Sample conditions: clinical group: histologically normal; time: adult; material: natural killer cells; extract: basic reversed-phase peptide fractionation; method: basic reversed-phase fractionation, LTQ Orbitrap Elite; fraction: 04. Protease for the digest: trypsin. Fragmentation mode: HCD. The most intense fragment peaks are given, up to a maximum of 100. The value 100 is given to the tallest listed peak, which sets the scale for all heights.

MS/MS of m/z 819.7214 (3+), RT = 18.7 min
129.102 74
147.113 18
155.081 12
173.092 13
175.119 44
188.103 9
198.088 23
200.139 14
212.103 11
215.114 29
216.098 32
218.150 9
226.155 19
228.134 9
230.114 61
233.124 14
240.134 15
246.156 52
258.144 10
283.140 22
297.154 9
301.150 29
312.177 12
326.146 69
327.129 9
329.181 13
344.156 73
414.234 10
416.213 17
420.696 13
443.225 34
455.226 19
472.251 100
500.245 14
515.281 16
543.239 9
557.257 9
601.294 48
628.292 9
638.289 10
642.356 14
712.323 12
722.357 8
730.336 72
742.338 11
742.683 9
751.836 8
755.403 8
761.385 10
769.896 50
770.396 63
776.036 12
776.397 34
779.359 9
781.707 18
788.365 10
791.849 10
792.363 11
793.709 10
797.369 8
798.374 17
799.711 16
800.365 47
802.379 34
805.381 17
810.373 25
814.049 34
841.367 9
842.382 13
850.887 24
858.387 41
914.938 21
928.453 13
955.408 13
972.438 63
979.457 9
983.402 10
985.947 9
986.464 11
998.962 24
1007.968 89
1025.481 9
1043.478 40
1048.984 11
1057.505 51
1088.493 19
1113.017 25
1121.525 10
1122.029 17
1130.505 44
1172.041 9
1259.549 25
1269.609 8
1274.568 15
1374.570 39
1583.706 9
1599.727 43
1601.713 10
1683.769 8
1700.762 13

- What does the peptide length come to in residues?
  It has 22 residues.

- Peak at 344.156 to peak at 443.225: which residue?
  The spacing of 99.069 matches valine (V), whose residue mass is 99.068.

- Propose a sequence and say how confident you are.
  #1 (+43.01)-ATQVGEKTPKDESANQEEPEAR (confidence 0.99)

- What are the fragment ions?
  175.119	y1
188.103	y3^2
198.088	b2-H2O
200.139	int. QV-CO
212.103	int. TQ-H2O
216.098	b2
226.155	int. PK
228.134	int. QV
230.114	int. TQ
240.134	int. EK-H2O
246.156	y2
258.144	int. EK
301.150	y5^2
326.146	b3-H2O
327.129	b3-NH3
329.181	int. TQV
344.156	b3
414.234	int. VGEK
416.213	int. GEKT
420.696	y7-H2O^2
443.225	b4
455.226	y4-NH3
472.251	y4
500.245	b5
557.257	int. PKDES
601.294	y5
628.292	int. PKDESA
712.323	y6-H2O
730.336	y6
751.836	y13^2
781.707	y21^3
791.849	y14-NH3^2
800.365	y14^2
814.049	prec-NH3^3
841.367	y7-NH3
842.382	y15-NH3^2
850.887	y15^2
858.387	y7
914.938	y16^2
955.408	y8-NH3
972.438	y8
979.457	y17^2
998.962	y18-H2O^2
1007.968	y18^2
1043.478	y9
1048.984	y19-NH3^2
1057.505	y19^2
1113.017	y20-NH3^2
1121.525	y20^2
1122.029	y20^2 iso1
1130.505	y10
1259.549	y11
1374.570	y12
1599.727	y14
1700.762	y15